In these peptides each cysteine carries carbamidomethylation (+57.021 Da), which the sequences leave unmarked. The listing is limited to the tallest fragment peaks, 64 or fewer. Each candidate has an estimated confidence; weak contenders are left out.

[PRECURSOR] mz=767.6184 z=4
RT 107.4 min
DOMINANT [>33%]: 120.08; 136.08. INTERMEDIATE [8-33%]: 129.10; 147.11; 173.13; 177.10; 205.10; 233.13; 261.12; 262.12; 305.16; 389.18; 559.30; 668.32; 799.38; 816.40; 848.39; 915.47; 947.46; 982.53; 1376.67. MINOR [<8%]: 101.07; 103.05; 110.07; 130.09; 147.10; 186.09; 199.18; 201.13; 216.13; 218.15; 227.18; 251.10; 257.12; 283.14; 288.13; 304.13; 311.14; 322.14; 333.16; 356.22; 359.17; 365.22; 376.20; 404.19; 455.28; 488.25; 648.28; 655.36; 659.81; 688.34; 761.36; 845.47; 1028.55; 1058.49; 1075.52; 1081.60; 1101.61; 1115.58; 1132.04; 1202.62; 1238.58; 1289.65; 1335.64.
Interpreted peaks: {"y1": 147.11, "y2": 218.15, "y3": 365.22, "y5": 559.30, "y6": 688.34, "y7": 816.40, "y8": 915.47, "y9": 1028.55, "y10": 1115.58, "y11": 1202.62, "y12": 1289.65, "y13": 1376.67, "y21²⁺": 1132.04, "b2": 205.10, "b3": 262.12, "b4": 333.16, "b5": 404.19, "y1-H2O": 129.10, "y1-NH3": 130.09, "y2-NH3": 201.13, "y7-NH3": 799.38, "a2": 177.10, "a4": 305.16, "a5": 376.20, "GGA internal": 186.09, "SK internal": 216.13, "SY internal": 251.10, "GGAA internal": 257.12, "YF-CO internal": 283.14, "YF internal": 311.14, "immonium Q": 101.07, "immonium H": 110.07, "immonium F": 120.08, "immonium Y": 136.08}
Proposed peptides: {"FGGAAADSKPTAGSYFYSSSSLVQEGHFAK": "99%"}
Modified residues: none
Chemical formula: C138H199N35O45
Precursor mass error: +2.8 ppm
Explained intensity: 65%
Bonds covered: 17 of 29
Protein: Radial spoke protein 10 (RSP10, Q27YU4)
Location: 168-197

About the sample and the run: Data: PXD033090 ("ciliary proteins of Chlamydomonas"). The biological source of the sample is Chlamydomonas reinhardtii. Sample details: strain: 21gr (CC-1690, mt+); genotype: wild type; material: cilia. Digest: trypsin. Run on Q Exactive HF, fragmented with HCD.